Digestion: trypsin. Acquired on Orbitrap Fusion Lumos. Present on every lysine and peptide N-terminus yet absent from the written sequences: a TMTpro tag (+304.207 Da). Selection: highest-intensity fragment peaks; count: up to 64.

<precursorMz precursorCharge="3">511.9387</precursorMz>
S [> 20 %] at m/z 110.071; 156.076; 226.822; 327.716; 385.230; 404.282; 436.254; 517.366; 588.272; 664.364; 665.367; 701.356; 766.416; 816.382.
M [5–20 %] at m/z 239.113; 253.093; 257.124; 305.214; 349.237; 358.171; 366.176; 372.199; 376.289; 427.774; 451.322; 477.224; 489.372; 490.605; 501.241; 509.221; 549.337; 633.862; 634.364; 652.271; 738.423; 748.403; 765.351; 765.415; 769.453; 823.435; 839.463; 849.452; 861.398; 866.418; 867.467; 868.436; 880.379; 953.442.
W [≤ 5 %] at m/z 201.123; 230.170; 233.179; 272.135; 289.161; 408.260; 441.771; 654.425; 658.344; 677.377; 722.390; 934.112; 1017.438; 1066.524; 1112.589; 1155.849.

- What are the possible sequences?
  VIHDISEM(+15.99)NR, probability 0.99

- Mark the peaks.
  110.071 [imm(H)] | 517.366 [b2] | 385.230 [b4²⁺] | 404.282 [b1] | 816.382 [y7-CH4SO] | 588.272 [y5-CH4SO] | 701.356 [y6-CH4SO] | 327.716 [b3²⁺] | 652.271 [y5] | 490.605 [p-CH4SO³⁺] | 880.379 [y7] | 376.289 [a1] | 305.214 [whole tag] | 253.093 [int(HD)] | 953.442 [y8-CH4SO] | 477.224 [y8-CH4SO²⁺] | 366.176 [int(IHD)] | 765.351 [y6] | 509.221 [y8²⁺] | 372.199 [y3-CH4SO] | 769.453 [b4] | 501.241 [y4-CH4SO] | 489.372 [a2] | 1066.524 [y9-CH4SO] | 441.771 [b5²⁺] | 1017.438 [y8] | 201.123 [int(IS)] | 654.425 [b3] | 289.161 [y2] | 272.135 [y2-NH3]

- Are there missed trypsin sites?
  Missed sites: 0.

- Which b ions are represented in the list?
  b1, b2, b3, b4 and b5.

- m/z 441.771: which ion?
  m/z 441.771 corresponds to b5²⁺, i.e. the first 5 residues (VIHDI), charge 2+.